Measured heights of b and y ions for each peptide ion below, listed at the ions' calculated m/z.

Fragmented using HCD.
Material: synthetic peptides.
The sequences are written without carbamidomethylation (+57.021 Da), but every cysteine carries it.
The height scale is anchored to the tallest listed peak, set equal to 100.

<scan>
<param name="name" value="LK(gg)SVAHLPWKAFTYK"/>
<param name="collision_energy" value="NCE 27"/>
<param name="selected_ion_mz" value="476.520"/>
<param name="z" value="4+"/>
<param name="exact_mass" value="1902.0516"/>
<m_z>147.113 279.650 310.176 315.168 347.524 356.229 375.716 379.216 385.218 411.224 425.584 430.905 432.259 443.261 449.263 454.584 472.255 480.785 487.606 498.286 516.617 520.782 542.330 558.292 573.825 577.324 586.323 597.330 613.367 629.329 637.872 645.853 673.391 681.372 730.906 750.426 757.424 774.422 863.510 943.504 1040.556 1146.642 1153.641</m_z>
<relInt>8 2 8 5 3 5 47 2 1 14 2 10 20 6 7 4 13 7 2 2 24 100 3 26 10 24 2 24 19 41 5 8 2 16 2 15 14 17 9 7 13 2 1</relInt>
<label>"y1" "y4++" "y2" "y5++" "y8+++" "b2" "b6++" "y6++" "y9+++" "y3" "b10+++" "y10+++" "b7++" "b3" "b11+++" "y11+++" "y7++" "b8++" "y12+++" "b12+++" "y13+++" "y8++" "b4" "y4" "b9++" "y9++" "b14+++" "y14+++" "b5" "y5" "b10++" "y10++" "b11++" "y11++" "y12++" "b6" "y6" "y13++" "b7" "y7" "y8" "b9" "y9"</label>
</scan>

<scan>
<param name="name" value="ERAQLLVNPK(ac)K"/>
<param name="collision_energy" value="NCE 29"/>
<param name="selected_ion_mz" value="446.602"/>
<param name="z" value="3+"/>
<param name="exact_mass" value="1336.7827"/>
<m_z>147.113 207.639 243.127 264.661 299.669 314.195 317.218 356.211 414.271 485.247 511.293 528.314 598.331 627.382 711.415 740.466 810.483</m_z>
<relInt>3 3 7 2 10 2 11 8 88 47 12 51 100 53 56 10 9</relInt>
<label>"y1" "y3++" "b4++" "y4++" "b5++" "y5++" "y2" "b6++" "y3" "b4" "b9++" "y4" "b5" "y5" "b6" "y6" "b7"</label>
</scan>

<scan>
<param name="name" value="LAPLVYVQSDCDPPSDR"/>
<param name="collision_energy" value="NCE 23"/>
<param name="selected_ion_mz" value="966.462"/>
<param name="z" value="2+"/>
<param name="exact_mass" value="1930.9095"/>
<m_z>175.119 282.181 290.146 377.178 395.265 474.231 494.334 571.283 657.397 686.310 756.465 846.341 874.401 884.524 909.920 961.368 971.556 1048.400 1176.459 1275.527 1361.641 1438.590 1458.693 1537.659 1650.743</m_z>
<relInt>6 7 3 2 12 5 25 100 21 3 20 7 96 12 4 11 3 31 36 26 21 49 2 10 2</relInt>
<label>"y1" "b3" "y2" "y3" "b4" "y4" "b5" "y5" "b6" "y6" "b7" "y7" "y15++" "b8" "y16++" "y8" "b9" "y9" "y10" "y11" "b12" "y12" "b13" "y13" "y14"</label>
</scan>

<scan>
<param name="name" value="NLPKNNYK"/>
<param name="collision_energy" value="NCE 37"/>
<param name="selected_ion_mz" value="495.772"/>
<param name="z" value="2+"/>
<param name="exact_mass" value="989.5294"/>
<m_z>147.113 228.134 310.176 382.208 424.219 438.751 538.262 666.357 763.410 876.494</m_z>
<relInt>44 13 10 47 12 11 43 23 100 11</relInt>
<label>"y1" "b2" "y2" "y6++" "y3" "y7++" "y4" "y5" "y6" "y7"</label>
</scan>

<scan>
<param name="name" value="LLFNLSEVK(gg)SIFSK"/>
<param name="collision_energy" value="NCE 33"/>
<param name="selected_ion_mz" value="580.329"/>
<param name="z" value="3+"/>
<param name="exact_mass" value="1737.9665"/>
<m_z>147.113 227.175 234.145 381.213 412.237 461.771 488.287 494.297 569.809 581.329 626.351 683.372 756.906 813.448 823.467 922.536 1051.578 1138.610 1251.694 1365.737</m_z>
<relInt>6 58 39 41 10 9 10 8 8 67 26 15 68 29 69 36 32 100 31 7</relInt>
<label>"y1" "b2" "y2" "y3" "y6++" "y7++" "b4" "y4" "y9++" "y5" "y10++" "y11++" "y12++" "y13++" "y6" "y7" "y8" "y9" "y10" "y11"</label>
</scan>

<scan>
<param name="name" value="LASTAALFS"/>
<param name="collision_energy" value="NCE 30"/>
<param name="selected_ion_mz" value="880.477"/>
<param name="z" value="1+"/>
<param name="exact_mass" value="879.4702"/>
<m_z>185.128 253.118 272.160 373.208 444.245 515.282 628.366 775.435</m_z>
<relInt>33 39 13 10 94 100 23 10</relInt>
<label>"b2" "y2" "b3" "b4" "b5" "b6" "b7" "b8"</label>
</scan>